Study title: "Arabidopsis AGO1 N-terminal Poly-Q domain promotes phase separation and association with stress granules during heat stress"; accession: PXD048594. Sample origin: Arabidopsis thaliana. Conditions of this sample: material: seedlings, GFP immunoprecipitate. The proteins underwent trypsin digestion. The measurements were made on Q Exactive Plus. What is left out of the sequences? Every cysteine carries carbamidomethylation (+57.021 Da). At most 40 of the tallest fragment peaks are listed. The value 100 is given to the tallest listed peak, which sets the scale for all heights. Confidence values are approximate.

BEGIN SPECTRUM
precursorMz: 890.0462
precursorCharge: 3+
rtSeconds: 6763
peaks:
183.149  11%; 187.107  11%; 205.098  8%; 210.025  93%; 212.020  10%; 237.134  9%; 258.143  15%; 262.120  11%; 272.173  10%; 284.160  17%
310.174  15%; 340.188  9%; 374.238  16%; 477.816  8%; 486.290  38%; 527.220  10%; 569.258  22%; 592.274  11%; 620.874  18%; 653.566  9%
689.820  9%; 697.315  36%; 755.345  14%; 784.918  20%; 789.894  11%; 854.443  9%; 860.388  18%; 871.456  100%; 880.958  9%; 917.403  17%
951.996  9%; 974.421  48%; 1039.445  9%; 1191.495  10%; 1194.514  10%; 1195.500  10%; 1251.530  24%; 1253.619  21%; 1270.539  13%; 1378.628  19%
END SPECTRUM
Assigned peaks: 310.17 [y2]; 569.26 [y5]; 697.32 [y7]; 860.39 [y8]; 917.40 [y9]; 974.42 [y10]; 1194.51 [y12]; 1251.53 [y13]; 237.13 [b2]; 592.27 [b5]; 755.35 [b6]; 1270.54 [b11]; 1195.50 [b10-18]; 262.12 [GFG internal]
Matches:
1. VHQP[+15.9949]NYEDDVGFGGYGGYGAGSDYK: 55%
2. VH[+15.9949]QPNYEDDVGFGGYGGYGAGSDYK: 15%
The site of the modification is ambiguous.
Precursor neutral mass: 2667.117 Da